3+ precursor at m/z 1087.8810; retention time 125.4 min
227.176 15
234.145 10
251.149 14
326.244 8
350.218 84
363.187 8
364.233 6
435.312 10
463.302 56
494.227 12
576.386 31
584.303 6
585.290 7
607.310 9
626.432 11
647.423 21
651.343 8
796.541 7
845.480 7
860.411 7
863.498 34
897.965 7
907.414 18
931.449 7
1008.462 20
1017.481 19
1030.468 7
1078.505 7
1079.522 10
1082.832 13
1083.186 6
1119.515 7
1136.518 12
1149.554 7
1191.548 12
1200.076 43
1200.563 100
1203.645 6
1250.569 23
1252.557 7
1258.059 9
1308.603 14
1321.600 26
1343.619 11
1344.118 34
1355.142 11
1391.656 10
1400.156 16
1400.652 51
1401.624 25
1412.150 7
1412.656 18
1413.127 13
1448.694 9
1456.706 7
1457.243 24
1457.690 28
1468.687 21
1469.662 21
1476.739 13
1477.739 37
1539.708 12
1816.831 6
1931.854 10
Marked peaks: 234.145 is y2 | 363.187 is y3 | 494.227 is y4 | 607.310 is y5 | 907.414 is y8 | 1008.462 is y9 | 1136.518 is y10 | 1250.569 is y11 | 1321.600 is y12 | 1468.687 is y13 | 1539.708 is y14 | 1079.522 is y19++ | 1200.076 is y22++ | 1343.619 is y25++ | 1400.156 is y26++ | 1456.706 is y27++ | 350.218 is b3 | 463.302 is b4 | 576.386 is b5 | 647.423 is b6 | 863.498 is b8 | 1191.548 is y22-NH3++ | 1391.656 is y26-NH3++ | 845.480 is b8-H2O | 227.176 is int(II) | 251.149 is int(LH) | 364.233 is int(LHI) | 584.303 is int(PGSVKD) | 1400.652 is y26++ isotope
What it could be: {"VLHIIATDPGSVKDFEAFANQTGNELMESK": 0.99}
Mods: none; Chemical formula: C143H225N37O48S; Monoisotopic mass: 3260.6023 Da; Share of listed intensity explained: 53%; Bond coverage: 17 of 29; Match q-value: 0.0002; Protein: Sulfurtransferase TusA family protein (JAY77_06065, A0A944QV83); Position in protein: 34-63; Measured neutral mass: 3260.621 Da; Residues the ladder does not order: V1-H3, T7-D8, P9-S11, V12-E16, G23-E25, S29-K30

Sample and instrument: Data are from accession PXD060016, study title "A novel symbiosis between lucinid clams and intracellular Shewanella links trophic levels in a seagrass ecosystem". Sample conditions: organism: Loripes orbiculatus with symbionts (Candidatus Thiodiazotropha taylori, Shewanella sp.); material: gill tissue; setting: intertidal seagrass sediment. Digested with trypsin. Instrument used: Q Exactive HF. Fragmentation used: HCD.